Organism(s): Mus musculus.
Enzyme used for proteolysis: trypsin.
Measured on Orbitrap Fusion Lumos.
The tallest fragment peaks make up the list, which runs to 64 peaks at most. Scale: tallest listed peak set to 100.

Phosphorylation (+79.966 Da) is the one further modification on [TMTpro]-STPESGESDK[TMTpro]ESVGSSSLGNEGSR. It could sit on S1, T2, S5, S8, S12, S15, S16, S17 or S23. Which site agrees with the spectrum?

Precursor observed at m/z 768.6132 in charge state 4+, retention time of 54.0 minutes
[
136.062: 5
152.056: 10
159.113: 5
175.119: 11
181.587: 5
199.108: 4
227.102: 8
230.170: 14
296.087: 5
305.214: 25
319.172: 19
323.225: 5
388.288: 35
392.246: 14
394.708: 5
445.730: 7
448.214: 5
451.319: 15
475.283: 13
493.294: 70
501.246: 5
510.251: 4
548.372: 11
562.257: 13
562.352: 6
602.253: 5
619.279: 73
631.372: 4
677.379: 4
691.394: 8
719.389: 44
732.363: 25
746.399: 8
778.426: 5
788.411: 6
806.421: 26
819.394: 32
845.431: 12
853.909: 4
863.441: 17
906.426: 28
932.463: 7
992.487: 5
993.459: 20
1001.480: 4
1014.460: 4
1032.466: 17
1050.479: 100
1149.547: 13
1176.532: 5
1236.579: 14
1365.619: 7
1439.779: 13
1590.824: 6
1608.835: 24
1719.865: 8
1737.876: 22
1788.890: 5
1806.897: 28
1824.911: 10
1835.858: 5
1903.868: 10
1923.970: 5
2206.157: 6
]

Modified at S8: [TMTpro]-STPESGES[Phospho]DK[TMTpro]ESVGSSSLGNEGSR. Fits S8, not S5: b5 at 806.421, b6 at 863.441 and b7 at 992.487. Compatible with y13 at 1236.579, y14 at 1365.619 and b11 at 1835.858: S8. Not compatible: S12. Modification at S8 explains b2 at 493.294, b4 at 719.389 and b5 at 806.421; modification at T2 does not.

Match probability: 99%
Peaks accounted for: y1 = 175.119, internal TP = 199.108, internal PE = 227.102, intact tag = 305.214, y3 = 319.172, b1 = 392.246, y4 = 448.214, b2-H2O = 475.283, b2 = 493.294, y5 = 562.257, a3 = 562.352, y6-NH3 = 602.253, y6 = 619.279, internal DK[TMTpro]E = 677.379, a4 = 691.394, b4 = 719.389, y7 = 732.363, a5 = 778.426, b5-H2O = 788.411, b5 = 806.421, y8 = 819.394, b6-H2O = 845.431, b10++ = 853.909, b6 = 863.441, y9 = 906.426, b7 = 992.487, y10 = 993.459, y11-H2O = 1032.466, y11 = 1050.479, y12 = 1149.547, b9-H3PO4 = 1176.532, y13 = 1236.579, y14 = 1365.619, b10-H3PO4 = 1608.835, b11-H3PO4 = 1737.876, b12-H3PO4 = 1824.911, b11 = 1835.858, b13-H3PO4 = 1923.970